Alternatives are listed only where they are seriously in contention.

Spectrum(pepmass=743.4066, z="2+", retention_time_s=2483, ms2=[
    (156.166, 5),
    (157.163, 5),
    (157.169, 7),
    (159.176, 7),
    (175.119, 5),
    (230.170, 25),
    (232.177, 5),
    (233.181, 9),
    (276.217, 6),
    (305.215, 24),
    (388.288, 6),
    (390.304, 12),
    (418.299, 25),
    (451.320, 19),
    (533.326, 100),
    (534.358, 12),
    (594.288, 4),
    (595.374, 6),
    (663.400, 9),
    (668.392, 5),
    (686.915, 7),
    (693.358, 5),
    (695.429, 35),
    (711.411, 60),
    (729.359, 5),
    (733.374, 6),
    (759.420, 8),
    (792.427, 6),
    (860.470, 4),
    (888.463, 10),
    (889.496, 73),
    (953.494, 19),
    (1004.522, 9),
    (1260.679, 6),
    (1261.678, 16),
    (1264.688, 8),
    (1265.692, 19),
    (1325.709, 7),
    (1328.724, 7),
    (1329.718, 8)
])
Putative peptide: [+304.2071]-LDPEEM[+15.9949]K[+304.2071] 0.90
Chemical formula: C52[13C]14H110N10[15N]4O21S | Precursor mass error: -3.7 ppm | Explained intensity: 63% | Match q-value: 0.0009 | From protein: Mitochondrial import receptor subunit TOM5 homolog (TOMM5, Q8N4H5) | Observed mass: 1484.799 Da | Order taken from the database: P3-E4
Fragment assignments: 305.22 whole tag, 390.30 a1, 418.30 b1, 451.32 y1, 533.33 b2, 534.36 y2-CH4SO, 663.40 y3-CH4SO, 711.41 precursor-CH4SO^2+, 759.42 b4, 860.47 a5, 888.46 b5, 889.50 y5-CH4SO, 953.49 y5, 1004.52 y6-CH4SO

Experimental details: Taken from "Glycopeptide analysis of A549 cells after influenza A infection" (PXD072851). Recorded for this sample: organism: Homo sapiens; influenza A virus; strain: A549; material: cells; fraction: F13. Digested with trypsin. The fragments were produced by HCD.